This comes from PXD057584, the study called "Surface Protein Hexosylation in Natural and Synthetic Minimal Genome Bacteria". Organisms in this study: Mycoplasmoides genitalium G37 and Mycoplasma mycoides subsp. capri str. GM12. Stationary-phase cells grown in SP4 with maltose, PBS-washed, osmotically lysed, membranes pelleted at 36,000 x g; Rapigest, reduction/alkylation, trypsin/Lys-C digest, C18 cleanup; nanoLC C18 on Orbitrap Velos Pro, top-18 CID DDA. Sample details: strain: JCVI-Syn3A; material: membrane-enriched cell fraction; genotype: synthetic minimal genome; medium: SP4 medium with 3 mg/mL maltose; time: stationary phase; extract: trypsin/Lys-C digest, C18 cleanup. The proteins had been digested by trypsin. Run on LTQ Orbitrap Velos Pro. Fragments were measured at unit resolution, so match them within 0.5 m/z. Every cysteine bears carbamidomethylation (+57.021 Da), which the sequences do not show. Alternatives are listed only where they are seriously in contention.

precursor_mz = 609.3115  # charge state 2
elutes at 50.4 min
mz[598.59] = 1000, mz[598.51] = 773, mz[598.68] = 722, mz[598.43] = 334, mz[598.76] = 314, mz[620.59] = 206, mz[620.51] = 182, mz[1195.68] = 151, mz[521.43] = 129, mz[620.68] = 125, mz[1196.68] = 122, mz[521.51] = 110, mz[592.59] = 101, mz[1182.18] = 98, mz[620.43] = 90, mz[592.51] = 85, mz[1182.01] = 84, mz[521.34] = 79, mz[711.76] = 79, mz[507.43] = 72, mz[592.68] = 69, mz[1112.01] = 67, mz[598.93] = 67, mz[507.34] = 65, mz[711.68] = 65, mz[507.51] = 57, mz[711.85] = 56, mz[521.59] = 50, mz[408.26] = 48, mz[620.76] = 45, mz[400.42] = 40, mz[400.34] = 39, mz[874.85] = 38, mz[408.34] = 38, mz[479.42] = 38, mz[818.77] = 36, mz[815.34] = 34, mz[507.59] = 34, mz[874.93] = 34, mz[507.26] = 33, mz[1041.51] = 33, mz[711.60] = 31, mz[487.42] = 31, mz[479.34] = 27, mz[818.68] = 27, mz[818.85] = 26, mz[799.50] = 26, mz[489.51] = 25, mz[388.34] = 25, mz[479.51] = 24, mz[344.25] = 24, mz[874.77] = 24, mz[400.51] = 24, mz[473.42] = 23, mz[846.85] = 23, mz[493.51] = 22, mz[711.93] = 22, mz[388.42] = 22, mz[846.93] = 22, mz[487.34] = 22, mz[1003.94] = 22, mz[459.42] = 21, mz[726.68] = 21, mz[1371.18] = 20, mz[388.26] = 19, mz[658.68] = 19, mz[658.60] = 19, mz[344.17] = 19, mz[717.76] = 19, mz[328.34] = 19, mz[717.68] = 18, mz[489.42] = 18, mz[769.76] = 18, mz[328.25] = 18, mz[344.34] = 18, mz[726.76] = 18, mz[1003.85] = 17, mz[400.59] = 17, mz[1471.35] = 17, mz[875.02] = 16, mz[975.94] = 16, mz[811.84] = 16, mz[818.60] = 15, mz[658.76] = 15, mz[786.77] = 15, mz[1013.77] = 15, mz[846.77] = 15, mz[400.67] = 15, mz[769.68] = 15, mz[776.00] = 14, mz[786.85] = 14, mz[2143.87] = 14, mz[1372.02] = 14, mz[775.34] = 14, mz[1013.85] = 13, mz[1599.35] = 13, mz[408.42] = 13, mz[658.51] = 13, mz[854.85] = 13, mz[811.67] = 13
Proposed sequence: VDEYIPTPQR
Probability: 0.50
Measured neutral mass: 1216.608 Da
Assignments: b3 (344.25), y3 (400.42), a4 (479.42), b4-H2O (489.51), y8-H2O++ (493.51), b4 (507.43), a5 (592.59), y5 (598.59), b5 (620.59), y6 (711.76), b7 (818.77), y7 (874.85), y8 (1003.94)